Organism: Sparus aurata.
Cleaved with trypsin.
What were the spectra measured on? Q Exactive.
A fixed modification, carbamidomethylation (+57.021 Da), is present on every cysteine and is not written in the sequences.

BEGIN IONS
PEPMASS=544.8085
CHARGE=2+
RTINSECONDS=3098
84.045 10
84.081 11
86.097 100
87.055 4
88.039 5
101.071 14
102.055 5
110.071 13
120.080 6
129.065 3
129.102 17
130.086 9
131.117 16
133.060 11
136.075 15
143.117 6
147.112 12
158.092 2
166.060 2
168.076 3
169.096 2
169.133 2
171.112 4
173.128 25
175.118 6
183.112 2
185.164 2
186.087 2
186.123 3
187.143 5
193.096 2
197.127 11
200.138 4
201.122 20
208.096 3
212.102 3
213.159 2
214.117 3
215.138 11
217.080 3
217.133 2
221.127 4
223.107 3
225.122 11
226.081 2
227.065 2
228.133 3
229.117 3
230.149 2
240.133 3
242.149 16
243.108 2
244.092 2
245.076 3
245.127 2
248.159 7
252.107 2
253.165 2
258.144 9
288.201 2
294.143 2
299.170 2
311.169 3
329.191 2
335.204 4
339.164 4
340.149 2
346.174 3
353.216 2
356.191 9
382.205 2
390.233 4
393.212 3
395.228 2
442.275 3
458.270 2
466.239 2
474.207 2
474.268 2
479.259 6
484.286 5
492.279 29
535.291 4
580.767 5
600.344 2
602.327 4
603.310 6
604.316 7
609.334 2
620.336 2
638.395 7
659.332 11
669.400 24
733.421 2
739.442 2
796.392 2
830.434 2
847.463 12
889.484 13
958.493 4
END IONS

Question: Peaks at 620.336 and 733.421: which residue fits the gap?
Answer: For a gap of 113.085, the match is leucine or isoleucine (L/I), with residue mass 113.084.

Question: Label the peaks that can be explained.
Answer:
m/z 84.045: Imm-Q-NH3
m/z 84.081: Imm-K-NH3
m/z 86.097: Imm-L/I
m/z 87.055: Imm-N
m/z 101.071: Imm-Q
m/z 120.080: Imm-F
m/z 129.102: y1-H2O
m/z 130.086: y1-NH3
m/z 147.112: y1
m/z 225.122: b2-NH3
m/z 230.149: y2-H2O
m/z 242.149: b2
m/z 248.159: y2
m/z 339.164: b3-NH3
m/z 346.174: internal PFT
m/z 356.191: b3
m/z 395.228: y3
m/z 474.268: y4-H2O
m/z 479.259: y8-H2O^2+
m/z 492.279: y4
m/z 602.327: y5-H2O
m/z 603.310: y5-NH3
m/z 620.336: y5
m/z 733.421: y6
m/z 830.434: y7-NH3
m/z 847.463: y7
m/z 958.493: y8-NH3

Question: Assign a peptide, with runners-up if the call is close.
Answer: IQNIQPFTK
Confidence: very high
Next best: none close

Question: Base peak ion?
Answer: m/z 86.097: Imm-L/I, the immonium ion of leucine or isoleucine.

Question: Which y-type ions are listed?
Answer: y1, y2, y3, y4, y5, y6 and y7.